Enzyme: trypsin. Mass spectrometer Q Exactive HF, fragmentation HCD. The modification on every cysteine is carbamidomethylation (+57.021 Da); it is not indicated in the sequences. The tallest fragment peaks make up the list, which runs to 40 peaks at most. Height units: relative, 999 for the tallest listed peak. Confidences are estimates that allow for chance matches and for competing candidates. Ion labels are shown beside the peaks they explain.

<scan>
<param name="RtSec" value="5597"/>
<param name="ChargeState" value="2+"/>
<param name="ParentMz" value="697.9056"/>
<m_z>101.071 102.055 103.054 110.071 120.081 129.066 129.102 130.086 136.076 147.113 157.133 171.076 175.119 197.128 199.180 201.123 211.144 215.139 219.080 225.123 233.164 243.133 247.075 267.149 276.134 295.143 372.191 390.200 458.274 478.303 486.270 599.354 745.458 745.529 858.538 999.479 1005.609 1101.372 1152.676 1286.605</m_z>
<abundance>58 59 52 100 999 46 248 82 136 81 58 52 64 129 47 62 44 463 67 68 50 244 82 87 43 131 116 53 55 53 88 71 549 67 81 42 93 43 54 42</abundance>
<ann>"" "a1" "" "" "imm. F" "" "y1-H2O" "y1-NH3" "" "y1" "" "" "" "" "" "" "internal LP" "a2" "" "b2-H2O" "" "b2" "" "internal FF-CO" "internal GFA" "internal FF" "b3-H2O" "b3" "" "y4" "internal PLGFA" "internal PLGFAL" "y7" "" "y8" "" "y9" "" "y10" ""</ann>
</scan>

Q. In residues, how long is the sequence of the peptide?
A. The peptide has 12 residues.

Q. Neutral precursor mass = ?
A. The value is 1393.797 Da, the product of (m/z − 1.00728) and 2.

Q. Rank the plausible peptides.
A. ELFFLPLGFALK
Assignment confidence: 99%
Other candidates: none close

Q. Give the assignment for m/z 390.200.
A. That peak, m/z 390.200, is b3: the first 3 residues (ELF), charge 1+.

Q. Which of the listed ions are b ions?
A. b2 and b3.

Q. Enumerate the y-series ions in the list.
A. y1, y4, y7, y8, y9 and y10.

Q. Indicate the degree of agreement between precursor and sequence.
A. -3.1 ppm, based on a calculated m/z of 697.9078.